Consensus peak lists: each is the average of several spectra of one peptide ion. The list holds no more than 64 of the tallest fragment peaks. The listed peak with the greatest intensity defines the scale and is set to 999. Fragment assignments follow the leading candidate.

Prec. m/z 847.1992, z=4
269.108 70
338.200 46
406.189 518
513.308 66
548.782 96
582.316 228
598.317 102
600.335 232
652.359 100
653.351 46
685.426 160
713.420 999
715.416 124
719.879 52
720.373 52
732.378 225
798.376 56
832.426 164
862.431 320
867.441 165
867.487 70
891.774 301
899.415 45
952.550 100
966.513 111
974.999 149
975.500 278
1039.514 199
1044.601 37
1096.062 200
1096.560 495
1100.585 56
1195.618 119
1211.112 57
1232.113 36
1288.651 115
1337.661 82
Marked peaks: 652.359 -> y6, 867.441 -> y8, 966.513 -> y9, 974.999 -> y19++, 1039.514 -> y20++, 1096.062 -> y21++, 1288.651 -> y26++, 891.774 -> y27+++, 513.308 -> b5, 600.335 -> b6, 713.420 -> b7, 867.487 -> b9, 1096.560 -> b12, 548.782 -> b12++, 1195.618 -> b13, 598.317 -> b13++, 582.316 -> b6-H2O, 685.426 -> a7, 653.351 -> y6 13C, 975.500 -> y19++ 13C
Peptide: RGSIVSLPGGGDVLEGSEFVHAAALVSQSALFSK
Estimated confidence: high
Next best: none in contention
Modified residues: none; Formula: C150H241N41O48

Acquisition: In terms of species, the sample is from Zea mays. Method used for fragmentation: CID.